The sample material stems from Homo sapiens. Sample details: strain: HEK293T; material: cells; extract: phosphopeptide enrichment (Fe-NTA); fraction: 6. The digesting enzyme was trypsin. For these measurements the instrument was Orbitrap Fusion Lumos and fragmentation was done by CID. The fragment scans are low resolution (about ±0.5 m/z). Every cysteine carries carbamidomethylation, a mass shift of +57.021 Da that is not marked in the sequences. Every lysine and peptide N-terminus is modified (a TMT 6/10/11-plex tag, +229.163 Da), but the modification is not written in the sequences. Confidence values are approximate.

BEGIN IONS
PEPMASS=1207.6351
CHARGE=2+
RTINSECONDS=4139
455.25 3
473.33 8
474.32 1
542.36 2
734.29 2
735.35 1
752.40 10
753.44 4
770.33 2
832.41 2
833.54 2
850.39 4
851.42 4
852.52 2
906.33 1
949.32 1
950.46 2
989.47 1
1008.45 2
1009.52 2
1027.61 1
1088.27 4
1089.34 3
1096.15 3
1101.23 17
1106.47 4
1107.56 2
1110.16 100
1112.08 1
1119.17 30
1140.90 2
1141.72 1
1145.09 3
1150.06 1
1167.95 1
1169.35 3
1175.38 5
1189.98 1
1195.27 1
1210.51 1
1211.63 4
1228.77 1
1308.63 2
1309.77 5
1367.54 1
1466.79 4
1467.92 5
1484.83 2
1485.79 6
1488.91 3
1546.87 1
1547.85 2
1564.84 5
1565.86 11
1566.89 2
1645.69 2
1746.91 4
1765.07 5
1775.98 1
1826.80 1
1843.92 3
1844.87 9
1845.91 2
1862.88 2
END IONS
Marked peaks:
  473.33 y2
  753.44 y4
  850.39 y5
  1211.63 y8
  1308.63 y9
  1765.07 y13
  1106.47 b7
  1564.84 b11
  542.36 y3-H3PO4
  752.40 y5-H3PO4
  832.41 y5-H2O
  1309.77 y10-H3PO4
  1844.87 y14-NH3
  455.25 b2-H3PO4
  1466.79 b11-H3PO4
  1547.85 b11-NH3
  1843.92 b14-H3PO4
  474.32 y2 isotope
  1107.56 b7 isotope
  1845.91 y14-NH3 isotope
Putative peptide: RS[Phospho]PQQTVPYVVPLS[Phospho]PK
Chance of being right: 95%
Chemical formula: C98[13C]8H176N24[15N]2O33P2 | Precursor error: -0.9 ppm | Matched intensity: 25% | Bond coverage: 6 of 15 | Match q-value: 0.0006 | Measured neutral mass: 2413.256 Da